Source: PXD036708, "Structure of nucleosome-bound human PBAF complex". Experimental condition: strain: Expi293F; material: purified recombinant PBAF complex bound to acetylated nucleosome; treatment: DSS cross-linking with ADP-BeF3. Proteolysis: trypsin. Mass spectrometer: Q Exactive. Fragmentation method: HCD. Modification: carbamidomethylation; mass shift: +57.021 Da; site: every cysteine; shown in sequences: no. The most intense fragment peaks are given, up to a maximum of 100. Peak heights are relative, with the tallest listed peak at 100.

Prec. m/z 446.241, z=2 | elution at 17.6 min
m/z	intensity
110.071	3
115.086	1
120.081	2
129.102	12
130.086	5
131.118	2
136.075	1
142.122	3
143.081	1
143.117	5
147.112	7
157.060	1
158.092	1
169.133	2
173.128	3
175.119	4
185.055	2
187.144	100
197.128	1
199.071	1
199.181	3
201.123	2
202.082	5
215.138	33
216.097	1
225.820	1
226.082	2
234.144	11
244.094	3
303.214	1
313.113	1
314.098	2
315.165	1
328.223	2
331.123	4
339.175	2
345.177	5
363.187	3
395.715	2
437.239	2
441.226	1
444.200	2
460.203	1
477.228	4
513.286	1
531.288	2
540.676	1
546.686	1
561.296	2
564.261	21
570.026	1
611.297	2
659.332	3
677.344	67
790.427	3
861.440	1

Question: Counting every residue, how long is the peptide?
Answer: Peptide length = 8 residues.

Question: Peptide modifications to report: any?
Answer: Nope.

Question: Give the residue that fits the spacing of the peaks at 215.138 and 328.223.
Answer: Between the peaks lies a gap of 113.085, matching leucine or isoleucine (L/I), for which the residue mass is 113.084.

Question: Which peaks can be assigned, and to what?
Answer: 147.112 [y1 +K], 234.144 [y2 +S], 363.187 [y3 +E], 477.228 [y4 +N], 564.261 [y5 +S], 677.344 [y6 +L], 339.175 [y6++], 790.427 [y7 +L], 395.715 [y7++], 215.138 [b2 +TL], 328.223 [b3 +L], 129.102 [y1-H2O], 130.086 [y1-NH3], 345.177 [y3-H2O], 460.203 [y4-NH3], 659.332 [y6-H2O], 197.128 [b2-H2O], 187.144 [a2], 437.239 [parent-H2O++], 173.128 [internal LS-CO], 201.123 [internal LS], 202.082 [internal SN], 216.097 [internal NE-CO], 226.082 [internal NE-H2O], 244.094 [internal NE], 313.113 [internal SNE-H2O], 315.165 [internal LSN], 331.123 [internal SNE]

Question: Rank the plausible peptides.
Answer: TLLSNESK (0.99)

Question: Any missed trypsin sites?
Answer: Zero missed sites.

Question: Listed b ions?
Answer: b2 and b3.

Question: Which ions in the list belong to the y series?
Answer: y1, y2, y3, y4, y5, y6 and y7.